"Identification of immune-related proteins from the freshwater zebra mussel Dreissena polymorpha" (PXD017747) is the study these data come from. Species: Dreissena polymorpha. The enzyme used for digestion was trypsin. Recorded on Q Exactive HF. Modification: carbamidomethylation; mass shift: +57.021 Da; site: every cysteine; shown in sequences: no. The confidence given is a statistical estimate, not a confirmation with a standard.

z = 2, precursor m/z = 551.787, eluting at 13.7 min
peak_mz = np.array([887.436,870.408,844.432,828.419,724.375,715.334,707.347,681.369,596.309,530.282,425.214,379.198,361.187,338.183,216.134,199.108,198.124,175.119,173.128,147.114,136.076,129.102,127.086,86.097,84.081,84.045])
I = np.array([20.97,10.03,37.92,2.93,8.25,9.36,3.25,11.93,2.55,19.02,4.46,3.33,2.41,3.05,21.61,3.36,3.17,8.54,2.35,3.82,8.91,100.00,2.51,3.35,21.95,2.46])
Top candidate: SKYQK[Carbamyl]SYR, 90%
Species: Dreissena polymorpha | Measured neutral mass: 1101.559 Da | Order not shown by the fragments: S1-K2
Matched peaks: 175.12: y1+ +R; 338.18: y2+ +Y; 425.21: y3+ +S; 596.31: y4+ +K[Carbamyl]; 724.38: y5+ +Q; 887.44: y6+ +Y; 216.13: b2+ +SK; 379.20: b3+ +Y; 707.35: y5-NH3+; 870.41: y6-NH3+; 198.12: b2-H2O+; 199.11: b2-NH3+; 361.19: b3-H2O+; 84.05: Q-NH3 immonium; 84.08: K-NH3 immonium; 136.08: Y immonium